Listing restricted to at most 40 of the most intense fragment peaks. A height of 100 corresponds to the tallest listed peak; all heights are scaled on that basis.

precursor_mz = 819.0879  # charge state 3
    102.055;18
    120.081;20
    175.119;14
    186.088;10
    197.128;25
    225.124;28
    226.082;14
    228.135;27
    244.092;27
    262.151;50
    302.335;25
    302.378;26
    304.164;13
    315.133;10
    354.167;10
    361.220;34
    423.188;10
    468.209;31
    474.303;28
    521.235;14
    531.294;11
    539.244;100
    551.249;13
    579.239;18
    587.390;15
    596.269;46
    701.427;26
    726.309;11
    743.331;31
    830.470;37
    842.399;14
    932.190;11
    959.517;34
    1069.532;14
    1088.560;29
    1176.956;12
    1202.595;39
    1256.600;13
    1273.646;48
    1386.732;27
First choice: [-17.0265]-QLENAGFVQVIANEEENLLVSR (99%)
Precursor mass error: +1.1 ppm
Matched intensity: 88%
Cleavages seen: 19 of 21
Protein match: Uncharacterized mitochondrial membrane protein FMP10 (FMP10, P40098)
Taxon: Saccharomyces cerevisiae
Observed mass: 2454.242 Da
Stretches of unproven order: Q1-L2, Q9-V10
Peak identities: {"175.119": "y(1)", "262.151": "y(2)", "361.220": "y(3)", "474.303": "y(4)", "587.390": "y(5)", "701.427": "y(6)", "830.470": "y(7)", "959.517": "y(8)", "1088.560": "y(9)", "1202.595": "y(10)", "1273.646": "y(11)", "1386.732": "y(12)", "225.124": "b(2)", "354.167": "b(3)", "468.209": "b(4)", "539.244": "b(5)", "596.269": "b(6)", "743.331": "b(7)", "842.399": "b(8)", "1069.532": "b(10)", "1256.600": "y(11)-NH3", "521.235": "b(5)-H2O", "579.239": "b(6)-NH3", "726.309": "b(7)-NH3", "197.128": "a(2)", "186.088": "int. NA", "226.082": "int. EN-H2O", "228.135": "int. VQ", "244.092": "int. EN", "304.164": "int. GFV", "102.055": "immonium E", "120.081": "immonium F"}

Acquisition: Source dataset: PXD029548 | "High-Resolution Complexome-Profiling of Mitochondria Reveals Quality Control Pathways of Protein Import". The sample material stems from Saccharomyces cerevisiae. Conditions of this sample: material: isolated mitochondria; extract: digitonin-solubilised protein complexes, blue native gel slice; fraction: gel slice 113. Protease for the digest: trypsin. The mass spectrometer used for acquisition was Orbitrap Exploris 480.